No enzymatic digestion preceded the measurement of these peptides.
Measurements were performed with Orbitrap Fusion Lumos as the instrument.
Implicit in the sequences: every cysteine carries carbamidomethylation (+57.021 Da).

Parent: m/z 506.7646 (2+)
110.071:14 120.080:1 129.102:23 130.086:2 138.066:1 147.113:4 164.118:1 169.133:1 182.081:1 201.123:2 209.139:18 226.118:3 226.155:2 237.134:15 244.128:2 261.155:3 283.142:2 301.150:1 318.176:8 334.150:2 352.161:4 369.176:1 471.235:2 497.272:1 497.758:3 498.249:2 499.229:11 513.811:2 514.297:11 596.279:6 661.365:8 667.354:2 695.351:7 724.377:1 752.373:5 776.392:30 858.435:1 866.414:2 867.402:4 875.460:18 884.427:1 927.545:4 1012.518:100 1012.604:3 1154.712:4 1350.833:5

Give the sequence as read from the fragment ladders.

The precursor sits at m/z 506.7646 with charge 2+, so the neutral mass is 1011.515 Da.

Starting from water plus a proton (19.018), the y series reads from the C-terminus:
y1 147.113: +128.095 = K
y2 261.155: +114.042 = N
y3 318.176: +57.021 = G
y5 514.297: +196.121 = possibly P + V
y6 661.365: +147.068 = F
y7 776.392: +115.027 = D
y8 875.460: +99.068 = V
The gap from the last y ion to the whole peptide (MH+) is 137.06, which corresponds to H

The b series is read from the N-terminus and starts from a proton (1.007):
b2 237.134: +236.127 = possibly H + V
b3 352.161: +115.027 = D
b4 499.229: +147.068 = F
b5 596.279: +97.050 = P
b6 695.351: +99.072 = V
b7 752.373: +57.022 = G
b8 866.414: +114.041 = N
Delta (MH+ - H2O - last b): 128.10 = K

The match is the peptide HVDFPVGNK. Its calculated mass is 1011.514 Da.

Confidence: near certain, 99%
Ion assignments: 110.07: imm. H, 120.08: imm. F, 129.10: y1-H2O+, 130.09: y1-NH3+, 147.11: y1+, 209.14: a2+, 237.13: b2+, 244.13: y2-NH3+, 261.16: y2+, 301.15: y3-NH3+, 318.18: y3+, 334.15: b3-H2O+, 352.16: b3+, 471.24: a4+, 497.27: y5-NH3+, 497.76: p-H2O++, 498.25: p-NH3++, 499.23: b4+, 514.30: y5+, 596.28: b5+, 661.37: y6+, 667.35: a6+, 695.35: b6+, 724.38: a7+, 752.37: b7+, 776.39: y7+, 858.44: y8-NH3+, 866.41: b8+, 875.46: y8+, 1012.52: p+